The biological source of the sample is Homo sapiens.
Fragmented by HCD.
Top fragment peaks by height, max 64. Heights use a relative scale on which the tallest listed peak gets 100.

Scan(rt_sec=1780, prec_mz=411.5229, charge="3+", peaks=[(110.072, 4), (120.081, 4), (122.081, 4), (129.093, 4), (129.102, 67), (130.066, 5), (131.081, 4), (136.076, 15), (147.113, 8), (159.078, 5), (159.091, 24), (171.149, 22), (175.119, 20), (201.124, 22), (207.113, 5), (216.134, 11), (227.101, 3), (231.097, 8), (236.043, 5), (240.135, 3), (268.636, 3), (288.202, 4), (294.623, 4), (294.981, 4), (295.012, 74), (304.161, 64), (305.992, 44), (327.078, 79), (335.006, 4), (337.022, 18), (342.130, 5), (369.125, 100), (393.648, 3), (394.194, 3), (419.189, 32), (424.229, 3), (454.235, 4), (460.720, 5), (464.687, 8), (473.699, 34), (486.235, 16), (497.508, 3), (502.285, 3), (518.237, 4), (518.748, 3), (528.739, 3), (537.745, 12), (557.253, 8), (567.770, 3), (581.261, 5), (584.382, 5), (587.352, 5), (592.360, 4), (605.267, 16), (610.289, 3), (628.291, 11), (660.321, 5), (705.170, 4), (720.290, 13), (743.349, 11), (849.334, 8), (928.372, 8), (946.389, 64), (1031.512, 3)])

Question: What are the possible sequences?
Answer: ASKPEDWDER
Chance of being right: 0.99

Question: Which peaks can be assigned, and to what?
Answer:
* 175.12 = y1
* 304.16 = y2
* 419.19 = y3
* 605.27 = y4
* 720.29 = y5
* 849.33 = y6
* 946.39 = y7
* 473.70 = y7²⁺
* 537.75 = y8²⁺
* 581.26 = y9²⁺
* 159.08 = b2
* 628.29 = b6
* 294.62 = y4-NH3²⁺
* 928.37 = y7-H2O
* 464.69 = y7-H2O²⁺
* 528.74 = y8-H2O²⁺
* 610.29 = b6-H2O
* 131.08 = a2
* 342.13 = internal PED
* 159.09 = imm(W)

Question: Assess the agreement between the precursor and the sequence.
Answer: The error is 0.0 ppm, given a calculated m/z of 411.5229.